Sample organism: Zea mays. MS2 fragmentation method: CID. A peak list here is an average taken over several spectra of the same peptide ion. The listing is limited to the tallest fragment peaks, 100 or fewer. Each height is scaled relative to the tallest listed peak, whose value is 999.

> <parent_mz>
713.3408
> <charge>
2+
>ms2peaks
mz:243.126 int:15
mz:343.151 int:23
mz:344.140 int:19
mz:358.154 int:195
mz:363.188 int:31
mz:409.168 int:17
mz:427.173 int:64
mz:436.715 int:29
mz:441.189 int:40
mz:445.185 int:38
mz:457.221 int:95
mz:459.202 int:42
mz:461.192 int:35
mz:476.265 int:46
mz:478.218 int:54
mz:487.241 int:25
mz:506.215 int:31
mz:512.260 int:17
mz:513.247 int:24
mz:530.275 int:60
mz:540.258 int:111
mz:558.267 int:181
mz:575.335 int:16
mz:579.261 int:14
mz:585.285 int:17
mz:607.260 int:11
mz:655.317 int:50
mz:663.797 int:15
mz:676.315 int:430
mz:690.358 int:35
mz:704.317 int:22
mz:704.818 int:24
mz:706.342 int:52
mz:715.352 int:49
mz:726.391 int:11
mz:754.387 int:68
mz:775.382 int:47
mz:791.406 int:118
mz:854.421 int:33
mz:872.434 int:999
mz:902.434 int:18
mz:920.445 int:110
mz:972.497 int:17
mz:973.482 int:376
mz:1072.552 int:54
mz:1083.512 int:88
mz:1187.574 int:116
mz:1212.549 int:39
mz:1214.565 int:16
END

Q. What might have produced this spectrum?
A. VNEYETDVTIDK (0.99)

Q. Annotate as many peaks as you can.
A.
b3: 343.151
y4: 476.265
a4: 478.218
b4: 506.215
y5: 575.335
y11++: 663.797
y6: 690.358
p-H2O++: 704.317
p-NH3++: 704.818
y7: 791.406
y8-H2O: 902.434
y8: 920.445
y9: 1083.512
y10: 1212.549

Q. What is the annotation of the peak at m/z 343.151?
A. It is b3 at m/z 343.151: the first 3 residues (VNE), charge 1+.

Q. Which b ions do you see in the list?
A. b3 and b4.